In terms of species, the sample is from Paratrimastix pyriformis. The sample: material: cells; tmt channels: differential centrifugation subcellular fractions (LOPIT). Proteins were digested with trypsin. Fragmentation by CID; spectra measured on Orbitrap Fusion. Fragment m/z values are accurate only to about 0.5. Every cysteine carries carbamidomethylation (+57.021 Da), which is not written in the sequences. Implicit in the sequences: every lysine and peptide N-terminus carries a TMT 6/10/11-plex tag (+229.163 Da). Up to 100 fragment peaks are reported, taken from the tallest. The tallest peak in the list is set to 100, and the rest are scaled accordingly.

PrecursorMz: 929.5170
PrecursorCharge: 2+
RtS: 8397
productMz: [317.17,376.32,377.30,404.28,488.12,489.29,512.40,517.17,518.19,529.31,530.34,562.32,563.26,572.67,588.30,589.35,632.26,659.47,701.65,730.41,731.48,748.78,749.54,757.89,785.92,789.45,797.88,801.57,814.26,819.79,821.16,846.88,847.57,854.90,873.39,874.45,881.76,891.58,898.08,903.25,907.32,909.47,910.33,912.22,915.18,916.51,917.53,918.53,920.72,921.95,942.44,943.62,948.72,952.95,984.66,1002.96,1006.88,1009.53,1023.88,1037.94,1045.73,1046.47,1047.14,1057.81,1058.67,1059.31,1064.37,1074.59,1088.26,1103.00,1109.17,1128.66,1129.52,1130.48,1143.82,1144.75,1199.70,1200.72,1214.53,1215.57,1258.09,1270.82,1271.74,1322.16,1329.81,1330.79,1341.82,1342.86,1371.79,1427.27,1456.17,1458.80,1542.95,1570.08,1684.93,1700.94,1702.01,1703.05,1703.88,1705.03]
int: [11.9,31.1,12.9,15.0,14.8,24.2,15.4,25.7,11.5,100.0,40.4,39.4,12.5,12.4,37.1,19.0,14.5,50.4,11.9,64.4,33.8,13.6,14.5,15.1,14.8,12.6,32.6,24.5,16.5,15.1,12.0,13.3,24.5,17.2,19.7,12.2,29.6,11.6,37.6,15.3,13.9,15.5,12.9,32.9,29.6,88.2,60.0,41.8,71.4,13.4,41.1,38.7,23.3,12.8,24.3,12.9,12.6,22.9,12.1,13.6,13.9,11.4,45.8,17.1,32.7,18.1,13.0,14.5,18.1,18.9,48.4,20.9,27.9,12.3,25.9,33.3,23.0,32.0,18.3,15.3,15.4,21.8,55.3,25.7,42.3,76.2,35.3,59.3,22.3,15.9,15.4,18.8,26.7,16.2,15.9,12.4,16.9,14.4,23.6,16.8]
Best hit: SSIAAAADQVADQLLR - secure
Calculated mass: 1857.0159 Da
Share of listed intensity explained: 39%
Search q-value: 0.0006
Precursor neutral mass: 1857.019 Da
Residues whose order the peaks leave open: Q13-R16
Annotation: 529.31 y4; 916.51 b8; 920.72 precursor-H2O²⁺; 730.41 b6; 917.53 b8 iso1; 659.47 b5; 1329.81 b12; 942.44 y8; 530.34 y4 iso1; 588.30 b4; 1341.82 y13; 731.48 b6 iso1; 376.32 a2; 1143.82 b10; 517.17 b3; 801.57 b7; 489.29 a3; 1199.70 y11; 1270.82 y12; 1128.66 y10; 589.35 b4 iso1; 1214.53 b11; 814.26 y7; 512.40 y4-NH3; 1215.57 b11 iso1; 404.28 b2; 317.17 b1; 518.19 b3 iso1